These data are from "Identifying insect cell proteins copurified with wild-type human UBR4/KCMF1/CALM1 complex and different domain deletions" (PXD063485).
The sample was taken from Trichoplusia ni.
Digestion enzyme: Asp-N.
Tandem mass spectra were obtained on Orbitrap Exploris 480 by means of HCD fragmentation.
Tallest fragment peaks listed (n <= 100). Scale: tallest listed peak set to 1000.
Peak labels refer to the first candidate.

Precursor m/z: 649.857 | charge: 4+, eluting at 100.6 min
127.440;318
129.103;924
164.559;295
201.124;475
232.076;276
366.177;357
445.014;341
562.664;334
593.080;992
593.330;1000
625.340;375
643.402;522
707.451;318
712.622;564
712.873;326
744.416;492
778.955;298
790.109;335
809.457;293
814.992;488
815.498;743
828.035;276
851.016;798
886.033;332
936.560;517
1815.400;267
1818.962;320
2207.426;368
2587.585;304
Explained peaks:
y(11)^2 643.402
y(12)^2 +K 707.451
y(15)^2 +SGA 814.992
y(17)^2 +AA 886.033
y(18)^2 +T 936.560
y(21)^3 +C[Carbamidomethyl]AQ 744.416
y(22)^3 +H 790.109
b(3) +DIH 366.177
a(2) 201.124
y(15)^2 iso1 815.498
Proposed peptide: DIHC[Carbamidomethyl]AQTAASGAKLSQLLSRLTRV
Reliability: 0.90
Mods: carbamidomethylation on C4 | Molecular formula: C109H190N36O35S | Calculated mass: 2595.3915 Da | Cleavages seen: 7 of 23 | From protein: Zinc finger protein 254-like (LOC113493017, A0A7E5VE95) | Residues: 52-75 | Organism: Trichoplusia ni | Order not fixed by the main ion series: D1-I2, C4-Q6, S10-A12, L14-V24